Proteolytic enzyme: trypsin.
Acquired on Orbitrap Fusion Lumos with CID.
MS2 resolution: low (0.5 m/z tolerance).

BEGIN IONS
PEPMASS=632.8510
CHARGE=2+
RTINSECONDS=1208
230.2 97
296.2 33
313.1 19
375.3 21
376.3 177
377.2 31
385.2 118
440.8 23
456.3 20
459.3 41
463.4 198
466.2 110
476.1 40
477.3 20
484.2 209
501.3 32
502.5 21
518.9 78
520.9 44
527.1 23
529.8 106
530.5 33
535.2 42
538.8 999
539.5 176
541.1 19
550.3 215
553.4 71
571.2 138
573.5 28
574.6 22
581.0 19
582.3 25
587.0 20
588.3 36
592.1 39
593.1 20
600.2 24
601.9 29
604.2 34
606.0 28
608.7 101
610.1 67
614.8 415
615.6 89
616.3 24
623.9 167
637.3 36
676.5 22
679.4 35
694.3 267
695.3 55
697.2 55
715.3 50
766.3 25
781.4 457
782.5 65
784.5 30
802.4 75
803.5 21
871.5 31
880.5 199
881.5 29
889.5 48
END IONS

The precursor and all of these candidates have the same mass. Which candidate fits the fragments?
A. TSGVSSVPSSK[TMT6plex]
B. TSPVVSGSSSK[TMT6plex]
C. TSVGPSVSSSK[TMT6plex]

Candidate B: TSPVVSGSSSK[TMT6plex]. b and y ions that find a matching peak: 9 for A, 16 for B and 10 for C.

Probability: 99%
Labelled peaks:
ion	m/z
y9++	538.8
y6	781.4
y5	694.3
y3	550.3
b5	484.2
y7	880.5
y2	463.4
y1	376.3
parent-H2O++	623.9
b6	571.2
b4	385.2
b5-H2O	466.2
y9-H2O++	529.8
b9	802.4
y6 iso1	782.5
b8-H2O	697.2
y5 iso1	695.3
b8	715.3
b10	889.5
y4	637.3
y1 iso1	377.2
y7 iso1	881.5
y10++	582.3
b9 iso1	803.5